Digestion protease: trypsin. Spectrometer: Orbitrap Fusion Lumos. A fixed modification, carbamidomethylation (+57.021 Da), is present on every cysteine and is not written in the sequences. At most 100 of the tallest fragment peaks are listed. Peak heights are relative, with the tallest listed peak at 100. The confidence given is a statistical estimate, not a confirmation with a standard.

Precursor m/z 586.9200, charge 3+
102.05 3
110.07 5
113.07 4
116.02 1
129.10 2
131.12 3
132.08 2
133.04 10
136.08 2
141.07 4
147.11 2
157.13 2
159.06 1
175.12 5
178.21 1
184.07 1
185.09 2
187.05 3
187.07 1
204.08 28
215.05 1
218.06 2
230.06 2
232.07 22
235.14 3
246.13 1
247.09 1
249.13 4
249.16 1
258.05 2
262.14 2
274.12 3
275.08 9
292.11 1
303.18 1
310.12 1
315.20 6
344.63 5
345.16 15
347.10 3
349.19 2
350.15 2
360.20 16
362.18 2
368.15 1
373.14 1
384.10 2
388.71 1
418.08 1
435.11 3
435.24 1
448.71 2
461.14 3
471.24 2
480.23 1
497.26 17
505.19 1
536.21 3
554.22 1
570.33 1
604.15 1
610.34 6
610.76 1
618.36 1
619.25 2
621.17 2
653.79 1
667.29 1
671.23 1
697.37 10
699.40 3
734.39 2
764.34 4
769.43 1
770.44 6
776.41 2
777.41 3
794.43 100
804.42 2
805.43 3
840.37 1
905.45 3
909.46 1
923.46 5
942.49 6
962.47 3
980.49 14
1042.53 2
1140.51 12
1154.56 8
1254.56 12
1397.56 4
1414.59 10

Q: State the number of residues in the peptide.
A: 15 residues in total.

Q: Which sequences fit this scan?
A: CALCNCGEPSLHGQR
Reliability: near certain, 99%

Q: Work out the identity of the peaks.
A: 102.05 [imm(E)] | 110.07 [imm(H)] | 133.04 [a1] | 175.12 [y1] | 185.09 [int. PS] | 187.07 [int. GE] | 204.08 [a2] | 218.06 [int. CG] | 232.07 [b2] | 246.13 [int. LC-CO] | 247.09 [int. CN-CO] | 249.13 [y4^2+] | 274.12 [int. LC] | 275.08 [int. CN] | 303.18 [y2] | 345.16 [b3] | 347.10 [int. CGE] | 349.19 [y6^2+] | 360.20 [y3] | 388.71 [y7-H2O^2+] | 435.11 [int. CNC] | 435.24 [int. PSLH] | 461.14 [int. NCGE] | 480.23 [y4-NH3] | 497.26 [y4] | 505.19 [b4] | 610.34 [y5] | 697.37 [y6] | 764.34 [y13^2+] | 776.41 [y7-H2O] | 794.43 [y7] | 905.45 [y8-H2O] | 923.46 [y8] | 962.47 [y9-H2O] | 980.49 [y9] | 1140.51 [y10] | 1254.56 [y11] | 1397.56 [y12-NH3] | 1414.59 [y12]

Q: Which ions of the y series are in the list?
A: y1, y2, y3, y4, y5, y6, y7, y8, y9, y10, y11, y12 and y13.